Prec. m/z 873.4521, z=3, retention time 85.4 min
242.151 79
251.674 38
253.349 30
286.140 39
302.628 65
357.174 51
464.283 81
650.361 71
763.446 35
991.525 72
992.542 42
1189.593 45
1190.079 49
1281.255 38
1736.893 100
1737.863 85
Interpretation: LQDAVFAHPTFAESLNNLWGFLK - 0.90
Modified residues: none; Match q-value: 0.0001; Taxon: Aspergillus brasiliensis; Precursor neutral mass: 2617.334 Da; Order not fixed by the main ion series: L1-Q2, A4-H8, P9-L15, G20-K23
Explained peaks:
  1736.893 y15
  464.283 y4
  242.151 b2
  991.525 y8
  650.361 y5
  357.174 b3
  286.140 int DAV
  763.446 y6

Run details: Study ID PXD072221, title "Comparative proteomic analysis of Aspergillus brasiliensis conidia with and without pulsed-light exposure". The biological material was derived from Aspergillus brasiliensis CBS 101740. Sample details: strain: CBS 101740; material: conidia; treatment: pulsed light; dose: 1.24 J/cm2. Protein digestion was performed with trypsin. Spectrometer: Q Exactive HF.